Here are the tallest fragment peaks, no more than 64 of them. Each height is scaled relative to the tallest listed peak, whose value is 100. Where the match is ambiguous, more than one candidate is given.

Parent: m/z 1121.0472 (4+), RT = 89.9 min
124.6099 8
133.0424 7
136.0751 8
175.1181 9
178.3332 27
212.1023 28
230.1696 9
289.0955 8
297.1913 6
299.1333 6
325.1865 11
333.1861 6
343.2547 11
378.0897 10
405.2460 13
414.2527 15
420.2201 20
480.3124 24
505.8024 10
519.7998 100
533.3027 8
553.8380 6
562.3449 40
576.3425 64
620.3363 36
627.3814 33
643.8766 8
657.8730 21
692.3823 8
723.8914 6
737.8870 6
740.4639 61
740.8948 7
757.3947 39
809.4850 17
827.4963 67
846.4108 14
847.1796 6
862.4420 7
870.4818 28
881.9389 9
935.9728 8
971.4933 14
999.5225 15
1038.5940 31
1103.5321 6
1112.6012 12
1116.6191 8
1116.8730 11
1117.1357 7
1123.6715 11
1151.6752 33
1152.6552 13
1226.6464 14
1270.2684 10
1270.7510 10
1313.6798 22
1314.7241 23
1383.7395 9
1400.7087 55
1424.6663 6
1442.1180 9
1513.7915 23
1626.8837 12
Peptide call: [TMT6plex]-IHFISPNIYC[Carbamidomethyl]C[Carbamidomethyl]GAGTAADTDMTTQLISSNLELHSLSTGR (0.99)
Mods: a TMT 6/10/11-plex tag on the N-terminus, carbamidomethylation on C10 and carbamidomethylation on C11
Molecular formula: C188[13C]4H307N52[15N]O64S3
Calculated mass: 4480.1664 Da
Mass error: -1.5 ppm
Order not shown by the fragments: P6-N7, C11-G12, G14-Q24, T37-G38
Marked peaks:
b7(2+) 519.80
b5 827.50
b8(2+) 576.34
b4 740.46
y13 1400.71
y7 757.39
y6 620.34
b3 627.38
b8 1151.68
b7 1038.59
y8 870.48
internal PN 212.10
b2 480.31
y14 1513.79
b9 1314.72
y12 1313.68
b9(2+) 657.87
y4 420.22
b5-H2O 809.49
y9 999.52
b5(2+) 414.25
b12(2+) 846.41
y11 1226.65
b5-H2O(2+) 405.25
y15 1626.88
y10 1112.60
internal PNI 325.19
b1 343.25
internal C[Carbamidomethyl]C[Carbamidomethyl]G 378.09
intact tag 230.17
b13(2+) 881.94
y1 175.12
y5 533.30
immonium Y 136.08
internal C[Carbamidomethyl]GA 289.10
immonium C(cam) 133.04
b10(2+) 737.89
internal SPN 299.13
y3 333.19

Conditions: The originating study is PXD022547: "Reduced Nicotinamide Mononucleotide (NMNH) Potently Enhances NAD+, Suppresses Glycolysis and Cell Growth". Species of origin: Homo sapiens. Sample details: material: cultured cells. Digestion enzyme: trypsin. Precursors were fragmented using HCD; instrument: Orbitrap Fusion Lumos.